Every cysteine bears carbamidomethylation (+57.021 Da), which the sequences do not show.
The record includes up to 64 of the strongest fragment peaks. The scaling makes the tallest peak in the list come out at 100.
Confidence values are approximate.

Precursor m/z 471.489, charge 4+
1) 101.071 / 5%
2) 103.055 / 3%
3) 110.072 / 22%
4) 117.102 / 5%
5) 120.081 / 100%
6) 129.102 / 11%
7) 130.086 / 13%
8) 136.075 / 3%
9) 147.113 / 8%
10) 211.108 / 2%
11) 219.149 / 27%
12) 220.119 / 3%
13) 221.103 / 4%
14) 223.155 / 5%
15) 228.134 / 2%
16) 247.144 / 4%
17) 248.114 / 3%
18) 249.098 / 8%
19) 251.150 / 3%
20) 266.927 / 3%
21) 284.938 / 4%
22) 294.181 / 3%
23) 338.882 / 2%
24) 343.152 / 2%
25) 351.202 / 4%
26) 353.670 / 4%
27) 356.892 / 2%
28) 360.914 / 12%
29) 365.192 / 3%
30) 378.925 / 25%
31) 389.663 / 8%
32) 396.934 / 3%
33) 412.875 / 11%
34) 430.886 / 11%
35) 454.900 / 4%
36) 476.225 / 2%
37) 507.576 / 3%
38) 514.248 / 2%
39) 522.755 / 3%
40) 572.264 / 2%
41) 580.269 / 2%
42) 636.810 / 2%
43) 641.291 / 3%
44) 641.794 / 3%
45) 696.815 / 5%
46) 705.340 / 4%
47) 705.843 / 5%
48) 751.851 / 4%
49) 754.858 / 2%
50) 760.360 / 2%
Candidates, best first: {"VFVQHIDVLENSLGFK, carrying a calcium ion in place of two protons (+37.947 Da) at an undetermined site": "90%"}
Neutral mass: 1881.927 Da
Interpreted peaks: 120.08 [imm. F]; 219.15 [a2]; 110.07 [imm. H]; 130.09 [y1-NH3]; 129.10 [y1-H2O]; 147.11 [y1]; 223.16 [internal HI-CO]; 705.84 [y12 2+ M+1]; 101.07 [imm. Q]; 247.14 [b2]; 705.34 [y12 2+]; 351.20 [y3]; 251.15 [internal HI]; 294.18 [y2]; 365.19 [internal VQH]; 522.76 [y9 2+]; 760.36 [y13-H2O 2+]; 636.81 [y11 2+]; 228.13 [internal VQ]; 580.27 [y10 2+]

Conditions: The material is from Rattus norvegicus. Protein digestion was performed with trypsin.